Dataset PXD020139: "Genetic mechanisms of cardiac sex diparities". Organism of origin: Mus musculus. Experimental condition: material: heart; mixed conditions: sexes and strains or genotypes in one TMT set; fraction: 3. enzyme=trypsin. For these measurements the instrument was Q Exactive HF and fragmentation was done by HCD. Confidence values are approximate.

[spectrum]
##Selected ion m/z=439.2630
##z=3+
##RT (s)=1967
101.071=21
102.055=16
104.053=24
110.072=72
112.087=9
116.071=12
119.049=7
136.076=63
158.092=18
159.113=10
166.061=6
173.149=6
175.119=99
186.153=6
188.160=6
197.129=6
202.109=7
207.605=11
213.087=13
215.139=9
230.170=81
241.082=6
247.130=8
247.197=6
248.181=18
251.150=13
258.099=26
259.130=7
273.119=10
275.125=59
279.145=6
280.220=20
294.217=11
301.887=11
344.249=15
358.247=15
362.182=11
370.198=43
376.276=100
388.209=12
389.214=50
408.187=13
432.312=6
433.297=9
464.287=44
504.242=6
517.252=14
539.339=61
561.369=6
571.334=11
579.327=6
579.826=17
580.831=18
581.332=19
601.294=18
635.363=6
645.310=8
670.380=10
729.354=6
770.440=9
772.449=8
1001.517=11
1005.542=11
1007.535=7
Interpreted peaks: y1+ at 175.119 | cleaved tag at 230.170 | y3+ at 389.214 | b4++ at 464.287 | imm Q at 101.071 | y5+ at 601.294 | y1-NH3+ at 158.092 | b2++ at 358.247 | b1++ at 294.217 | b6++ at 571.334 | y2-NH3+ at 273.119 | imm R-NH3 at 112.087 | y4+ at 504.242 | y6+ at 729.354
Likeliest peptide: (tmt)-K(tmt)QPDVDR - 99%
Molecular formula: C51[13C]8H100N14[15N]2O17
Mass error: +0.8 ppm
Bond coverage: 5 of 6
Source protein: Microtubule-actin cross-linking factor 1, isoforms 6/7 (Macf1, Q69ZZ9)
Measured neutral mass: 1314.767 Da